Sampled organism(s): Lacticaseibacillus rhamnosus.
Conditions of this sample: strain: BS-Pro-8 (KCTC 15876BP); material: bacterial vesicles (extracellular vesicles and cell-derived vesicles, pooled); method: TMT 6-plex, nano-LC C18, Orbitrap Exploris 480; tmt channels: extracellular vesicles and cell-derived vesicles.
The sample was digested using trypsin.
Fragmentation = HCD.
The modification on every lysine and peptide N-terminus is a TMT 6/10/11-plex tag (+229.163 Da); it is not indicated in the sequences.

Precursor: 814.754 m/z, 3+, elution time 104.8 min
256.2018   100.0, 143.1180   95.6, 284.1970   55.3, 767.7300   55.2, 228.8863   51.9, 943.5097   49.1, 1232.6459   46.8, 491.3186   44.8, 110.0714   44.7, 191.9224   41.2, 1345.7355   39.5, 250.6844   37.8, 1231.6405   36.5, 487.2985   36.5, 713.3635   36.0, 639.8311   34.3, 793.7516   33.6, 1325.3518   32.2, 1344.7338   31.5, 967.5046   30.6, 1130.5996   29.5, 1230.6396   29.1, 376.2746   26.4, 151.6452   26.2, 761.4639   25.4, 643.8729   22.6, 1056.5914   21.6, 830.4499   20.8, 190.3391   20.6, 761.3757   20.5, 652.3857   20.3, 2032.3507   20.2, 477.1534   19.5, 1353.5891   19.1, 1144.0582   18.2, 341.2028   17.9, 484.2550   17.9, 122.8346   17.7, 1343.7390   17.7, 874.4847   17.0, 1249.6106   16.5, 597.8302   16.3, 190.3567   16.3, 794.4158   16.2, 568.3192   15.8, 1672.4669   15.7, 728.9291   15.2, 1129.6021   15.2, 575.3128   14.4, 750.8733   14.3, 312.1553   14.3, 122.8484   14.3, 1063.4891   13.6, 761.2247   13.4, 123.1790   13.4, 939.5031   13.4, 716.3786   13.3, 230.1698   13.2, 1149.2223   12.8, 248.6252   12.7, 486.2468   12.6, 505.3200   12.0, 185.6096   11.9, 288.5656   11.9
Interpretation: GGDVASEM[Oxidation]AVSHLGYAFEK [0.90]
Modified residues: oxidation on M8; Observed mass: 2441.240 Da; Order not fixed by the main ion series: G1-S6, E7-A9, V10-S11, G14-A16
Peak assignments: y1 = 376.2746, y2 = 505.3200, y3 = 652.3857, y6 = 943.5097, y7 = 1056.5914, b6 = 716.3786, b9 = 1063.4891, b11 = 1249.6106, imm(H) = 110.0714, tag ion = 230.1698